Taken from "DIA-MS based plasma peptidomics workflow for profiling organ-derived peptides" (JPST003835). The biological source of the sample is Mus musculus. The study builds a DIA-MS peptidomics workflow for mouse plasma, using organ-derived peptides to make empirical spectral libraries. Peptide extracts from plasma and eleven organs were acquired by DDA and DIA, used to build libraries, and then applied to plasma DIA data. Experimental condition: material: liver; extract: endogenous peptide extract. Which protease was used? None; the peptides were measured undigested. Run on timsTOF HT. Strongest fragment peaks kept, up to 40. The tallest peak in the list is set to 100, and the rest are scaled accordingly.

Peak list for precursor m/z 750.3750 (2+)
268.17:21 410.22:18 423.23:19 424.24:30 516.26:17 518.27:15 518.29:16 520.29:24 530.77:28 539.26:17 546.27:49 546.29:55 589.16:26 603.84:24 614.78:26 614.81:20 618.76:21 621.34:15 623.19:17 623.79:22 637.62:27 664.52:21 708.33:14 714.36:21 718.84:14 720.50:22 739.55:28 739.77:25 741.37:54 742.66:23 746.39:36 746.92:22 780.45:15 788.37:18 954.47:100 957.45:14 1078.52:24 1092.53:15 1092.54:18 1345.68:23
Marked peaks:
423.23 y4
954.47 y9
614.81 y11(2+)
546.27 b5
714.36 b7
539.26 b10(2+)
518.29 a5
741.37 prec-H2O(2+)
Match: LASHHPADFTPAVH (90%)
Monoisotopic mass: 1498.7317 Da
Error: +2.5 ppm
Backbone bonds with an ion: 4 of 13
Order not fixed by the main ion series: L1-S3, P6-A7, D8-T10, P11-H14